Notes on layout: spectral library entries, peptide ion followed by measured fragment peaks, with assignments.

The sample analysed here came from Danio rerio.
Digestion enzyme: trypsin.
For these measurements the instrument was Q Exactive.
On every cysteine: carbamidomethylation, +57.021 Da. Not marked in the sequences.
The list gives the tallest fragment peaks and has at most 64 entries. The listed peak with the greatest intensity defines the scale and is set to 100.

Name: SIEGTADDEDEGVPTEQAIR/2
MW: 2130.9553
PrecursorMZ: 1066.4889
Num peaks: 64
173.129 12 a(2)
175.119 7 y(1)
201.124 7 b(2)
245.077 1 int. DE
270.109 3 int. EGT-H2O
288.119 2 int. EGT
288.203 2 y(2)
302.098 2 int. ADD
308.090 5
312.156 2 b(3)-H2O
313.151 2
330.165 2 b(3)
339.131 1
341.144 2
359.240 3 y(3)
399.271 1
442.227 1
452.215 2
456.171 2
470.226 2 b(5)-H2O
474.185 2
487.301 7 y(4)
523.254 1
541.263 2 b(6)-H2O
546.168 2
571.200 3
589.219 1
616.349 4 y(5)
700.245 2
717.391 1 y(6)
770.413 1
796.430 2 y(7)-H2O
797.420 4 y(7)-NH3
814.442 100 y(7)
815.276 3
833.278 2
913.514 4 y(8)
970.533 18 y(9)
971.362 1
972.551 2
1034.033 2
1034.507 2
1034.996 2
1048.493 3
1049.482 4
1057.554 1
1081.571 3 y(10)-H2O
1099.578 9 y(10)
1214.600 9 y(11)
1325.659 2
1343.648 8 y(12)
1458.676 7 y(13)
1556.685 2 y(14)-NH3
1571.702 1
1573.706 12 y(14)
1575.736 3
1639.766 1
1640.781 3
1644.750 11 y(15)
1646.771 2
1704.792 1
1745.782 2 y(16)
1802.803 3 y(17)
1803.837 3
Chance of being right: 99%

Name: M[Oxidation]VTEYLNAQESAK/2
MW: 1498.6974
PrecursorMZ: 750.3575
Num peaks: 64
110.071 14
110.097 5
120.081 8
127.086 6
129.102 32 y(1)-H2O
130.086 8 y(1)-NH3
136.075 25 imm. Y
147.112 22 y(1)
155.117 30
175.118 9
183.112 12 b(2)-CH4SO
186.123 10
200.138 7 y(2)-H2O
201.123 5 y(2)-NH3
214.117 6
219.116 100 a(2)
228.134 29 int. LN
231.097 8 int. TE
246.180 12
247.110 38 b(2)
249.090 8
249.159 35 int. YL-CO
259.091 5
277.154 49 int. YL
284.160 10 b(3)-CH4SO
305.181 11 y(3)
327.202 13
330.146 8 b(3)-H2O
341.219 7
343.196 20
348.158 20 b(3)
360.223 45
371.194 5
377.182 7
390.237 13
391.196 6 int. YLN
394.158 7 int. TEY
434.224 10 y(4)
456.281 10
459.189 7 b(4)-H2O
473.306 44
477.199 8 b(4)
490.267 9
504.280 29
545.260 6 y(5)-NH3
558.325 6
562.286 7 y(5)
575.356 8
593.261 5
603.353 14
611.304 17
622.249 5 b(5)-H2O
623.336 10
633.318 17 y(6)
685.343 7
732.332 5
747.362 29 y(7)
860.445 26 y(8)
1023.506 31 y(9)
1055.561 8
1134.533 5 y(10)-H2O
1151.521 6
1152.549 23 y(10)
1253.597 44 y(11)
Chance of being right: 99%

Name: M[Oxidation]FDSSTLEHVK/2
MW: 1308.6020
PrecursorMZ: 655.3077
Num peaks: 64
101.071 6
102.055 12 imm. E
110.071 100 imm. H
120.081 18 imm. F
129.102 32 y(1)-H2O
130.086 18 y(1)-NH3
136.075 37
147.112 30 y(1)
157.133 7
159.091 10
166.061 6
175.119 10
187.143 7
199.107 6
201.123 18
203.117 19
223.154 6
229.117 17
229.153 6 y(2)-NH3
231.113 6 b(2)-CH4SO
235.118 14
237.134 8
244.165 12
246.180 7 y(2)
250.118 14
251.100 6
251.149 16
258.144 10
267.115 40 a(2)
276.155 6
295.109 14 b(2)
346.138 6 b(3)-CH4SO
356.146 7
383.236 11 y(3)
396.186 8
410.133 8 b(3)
451.265 9
479.259 14
483.730 9
485.183 7
500.727 7
512.282 7 y(4)
614.795 7
623.313 9
631.291 34
648.306 9
659.374 7
676.341 11
677.353 6
703.402 7
726.417 6 y(6)
732.337 6
742.323 6
770.316 6
811.384 6
813.445 10 y(7)
829.391 42
832.456 6
866.446 10
900.475 19 y(8)
917.473 7
1015.505 25 y(9)
1018.528 7
1162.557 7 y(10)
Chance of being right: 99%